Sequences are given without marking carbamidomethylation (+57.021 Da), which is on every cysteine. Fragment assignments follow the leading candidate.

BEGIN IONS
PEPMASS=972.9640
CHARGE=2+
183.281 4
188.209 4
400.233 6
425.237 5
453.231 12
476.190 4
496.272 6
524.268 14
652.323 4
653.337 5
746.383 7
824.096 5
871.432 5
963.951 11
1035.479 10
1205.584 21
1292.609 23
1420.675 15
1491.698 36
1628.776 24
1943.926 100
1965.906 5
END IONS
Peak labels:
- 400.233: y4
- 746.383: y8
- 1035.479: y11 +SSD
- 1205.584: y13 +GI
- 1292.609: y14 +S
- 1420.675: y15 +Q
- 1628.776: y17 +HA
- 871.432: y18++ +L
- 453.231: b4
- 524.268: b5 +A
- 652.323: b6 +Q
- 425.237: a4
- 496.272: a5
- 963.951: precursor-NH3++
- 1943.926: precursor
Possible peptides:
#1 AMLHAQSGISSDSGTTPGAR selected as M+1 (fairly high, 90%)
Formula: C78H130N26O30S; Bond coverage: 9 of 19

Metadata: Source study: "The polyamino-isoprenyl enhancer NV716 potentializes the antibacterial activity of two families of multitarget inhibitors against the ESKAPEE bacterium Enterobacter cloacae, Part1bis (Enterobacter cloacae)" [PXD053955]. Sample organism: Enterobacter cloacae. Conditions of this sample: strain: ATCC 23355; material: cell lysate; extract: streptavidin enrichment of click-labelled proteins. Protease for the digest: trypsin. Mass spectrometer used: Q Exactive Plus. The software merged each recognised isotope cluster into one peak at charge 1.